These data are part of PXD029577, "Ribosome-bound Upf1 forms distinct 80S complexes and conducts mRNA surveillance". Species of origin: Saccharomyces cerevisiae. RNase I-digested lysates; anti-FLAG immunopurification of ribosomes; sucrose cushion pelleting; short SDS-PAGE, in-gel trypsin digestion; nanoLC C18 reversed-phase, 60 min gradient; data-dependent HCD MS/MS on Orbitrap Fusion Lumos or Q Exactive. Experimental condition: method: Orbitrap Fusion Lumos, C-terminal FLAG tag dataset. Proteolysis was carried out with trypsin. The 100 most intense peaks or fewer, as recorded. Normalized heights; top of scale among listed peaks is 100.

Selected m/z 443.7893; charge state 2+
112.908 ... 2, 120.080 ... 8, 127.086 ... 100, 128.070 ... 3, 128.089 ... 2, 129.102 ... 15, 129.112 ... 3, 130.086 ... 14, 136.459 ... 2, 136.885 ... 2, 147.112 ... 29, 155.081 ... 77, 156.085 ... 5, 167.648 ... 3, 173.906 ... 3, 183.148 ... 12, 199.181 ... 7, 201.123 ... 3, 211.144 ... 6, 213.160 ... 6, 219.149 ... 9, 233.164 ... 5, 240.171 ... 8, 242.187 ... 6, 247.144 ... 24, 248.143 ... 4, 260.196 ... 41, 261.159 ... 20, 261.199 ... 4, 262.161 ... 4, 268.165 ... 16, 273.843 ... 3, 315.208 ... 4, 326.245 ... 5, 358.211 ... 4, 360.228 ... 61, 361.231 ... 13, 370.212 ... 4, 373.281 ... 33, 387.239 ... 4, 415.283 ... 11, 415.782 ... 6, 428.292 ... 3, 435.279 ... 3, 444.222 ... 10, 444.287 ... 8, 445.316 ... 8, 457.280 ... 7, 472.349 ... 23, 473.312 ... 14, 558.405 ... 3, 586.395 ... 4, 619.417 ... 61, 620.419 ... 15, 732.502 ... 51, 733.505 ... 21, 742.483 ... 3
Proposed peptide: GPLFVLLK
Chance of being right: 90%
Other possibilities: none
Mods: none | Monoisotopic mass: 885.5688 Da | Precursor error: -5.3 ppm | Share of listed intensity explained: 90% | Bonds covered: 7 of 7 | From protein: GTPase-GDP dissociation stimulator BEM4 (BEM4, P39011) | Protein positions: 174-181 | Measured neutral mass: 885.564 Da
Peak labels: a2 127.086, b2 155.081, y5 619.417, internal-LFV 360.228, y6 732.502, y2 260.196, y3 373.281, y1 147.112, internal-FV 247.144, y4 472.349, y6 isotope 733.505, internal-LF 261.159, b3 268.165, y5 isotope 620.419, y1-H2O 129.102, internal-LFVL 473.312, y1-NH3 130.086, internal-LFV isotope 361.231, internal-PL-CO 183.148, y7++ 415.283, internal-FV-CO 219.149, imm(F) 120.080, a3 240.171, internal-PLFV 457.280, internal-VL 213.160, y2-H2O 242.187, internal-PL 211.144, y7++ isotope 415.782, internal-LF-CO 233.164, b2 isotope 156.085, internal-VLL 326.245, y2 isotope 261.199, internal-PLF 358.211, internal-LF isotope 262.161, precursor-NH3++ 435.279, a2 isotope 128.089